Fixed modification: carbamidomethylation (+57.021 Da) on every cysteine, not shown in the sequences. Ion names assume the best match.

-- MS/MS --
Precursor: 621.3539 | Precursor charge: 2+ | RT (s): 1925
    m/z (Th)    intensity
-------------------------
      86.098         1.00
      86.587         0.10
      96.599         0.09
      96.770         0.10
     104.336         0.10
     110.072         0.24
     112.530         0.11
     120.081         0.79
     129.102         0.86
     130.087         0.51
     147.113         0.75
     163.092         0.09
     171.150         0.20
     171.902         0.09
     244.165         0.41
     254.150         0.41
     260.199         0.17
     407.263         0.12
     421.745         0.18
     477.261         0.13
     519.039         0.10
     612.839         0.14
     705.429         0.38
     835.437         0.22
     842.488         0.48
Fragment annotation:
Imm-L/I 86.10
Imm-H 110.07
Imm-F 120.08
y1-H2O 129.10
y1-NH3 130.09
y1 147.11
a3 244.17
b3-H2O 254.15
y2 260.20
y3 407.26
y7(2+) 421.75
y8-NH3(2+) 477.26
parent-NH3(2+) 612.84
y6 705.43
b8 835.44
y7 842.49
Leading candidate: GTLQHAQVFLK (99%)
Modified residues: none
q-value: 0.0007
Protein: Cystathionine gamma-lyase (Cth, P18757)
Organism: Rattus norvegicus
Residues whose order the peaks leave open: G1-Q4, A6-V8

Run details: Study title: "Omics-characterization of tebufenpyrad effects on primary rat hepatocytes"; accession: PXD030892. The sample was sourced from Rattus norvegicus. The study examines how the pesticide and mitochondrial complex I inhibitor tebufenpyrad affects liver cells using proteomics. Primary rat hepatocytes were exposed for 24 hours to tebufenpyrad or a DMSO solvent control in triplicate, and both cell lysates and culture media (secretome) were analysed. Experimental condition: treatment: vehicle (DMSO); dose: 0 µM (1% DMSO); time: 24 h. Digest: trypsin. The spectra were recorded on Q Exactive.